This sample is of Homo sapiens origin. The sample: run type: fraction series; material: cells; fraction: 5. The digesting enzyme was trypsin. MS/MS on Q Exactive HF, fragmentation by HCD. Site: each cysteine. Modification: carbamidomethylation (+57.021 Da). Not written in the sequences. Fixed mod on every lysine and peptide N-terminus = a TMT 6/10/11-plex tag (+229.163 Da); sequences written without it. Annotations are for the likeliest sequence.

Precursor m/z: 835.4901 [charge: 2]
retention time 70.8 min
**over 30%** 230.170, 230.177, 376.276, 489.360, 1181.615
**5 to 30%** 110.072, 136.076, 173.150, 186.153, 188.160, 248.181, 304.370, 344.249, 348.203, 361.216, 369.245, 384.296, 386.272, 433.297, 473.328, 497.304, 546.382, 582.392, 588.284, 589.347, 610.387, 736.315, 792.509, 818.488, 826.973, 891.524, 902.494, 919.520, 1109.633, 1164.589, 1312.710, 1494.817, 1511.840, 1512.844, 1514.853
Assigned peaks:
mz,ion
376.28,y1
489.36,y2
386.27,b1
919.52,b5
1181.62,b7
497.30,b2-NH3
610.39,b3-NH3
902.49,b5-NH3
1164.59,b7-NH3
891.52,a5
826.97,parent-NH3++
136.08,Y immonium
230.17,whole tag
Interpretation: RQLYEFDIK [firm]
Elemental formula: C72[13C]8H126N16[15N]2O20; Calculated mass: 1668.9605 Da; Precursor error: +3.1 ppm; Cleavages seen: 4 of 8; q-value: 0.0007; Species: Homo sapiens; Stretches of unproven order: Q2-E5, F6-D7